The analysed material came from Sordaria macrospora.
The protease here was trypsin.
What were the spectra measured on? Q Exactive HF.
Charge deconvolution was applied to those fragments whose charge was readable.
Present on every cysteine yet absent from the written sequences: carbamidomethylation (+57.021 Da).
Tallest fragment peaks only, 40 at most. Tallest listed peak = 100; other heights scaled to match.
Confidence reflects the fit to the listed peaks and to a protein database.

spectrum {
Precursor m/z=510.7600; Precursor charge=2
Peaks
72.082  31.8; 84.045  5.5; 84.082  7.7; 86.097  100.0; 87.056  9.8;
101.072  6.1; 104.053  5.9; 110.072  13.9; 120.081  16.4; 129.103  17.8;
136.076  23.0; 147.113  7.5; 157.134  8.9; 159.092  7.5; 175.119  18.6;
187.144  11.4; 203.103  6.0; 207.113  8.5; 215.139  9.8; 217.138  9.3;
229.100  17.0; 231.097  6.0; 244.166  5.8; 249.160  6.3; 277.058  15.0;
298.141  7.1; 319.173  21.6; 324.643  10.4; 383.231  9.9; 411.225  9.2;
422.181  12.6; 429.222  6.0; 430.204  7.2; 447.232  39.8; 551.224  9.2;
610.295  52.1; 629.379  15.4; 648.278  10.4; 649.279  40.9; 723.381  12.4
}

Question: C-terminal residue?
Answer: R (arginine).

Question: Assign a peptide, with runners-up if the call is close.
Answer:
1. [-17.0265]-QSVLYQSGR (0.99)

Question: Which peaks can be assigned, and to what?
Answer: 72.082 V immonium, 84.045 a1, 86.097 L/I immonium, 101.072 Q immonium, 136.076 Y immonium, 175.119 y1, 298.141 b3, 319.173 y3, 383.231 a4, 411.225 b4, 429.222 y4-H2O, 430.204 y4-NH3, 447.232 y4, 610.295 y5, 723.381 y6

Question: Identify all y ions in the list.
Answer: y1, y3, y4, y5 and y6.

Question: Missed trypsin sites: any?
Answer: Zero missed sites.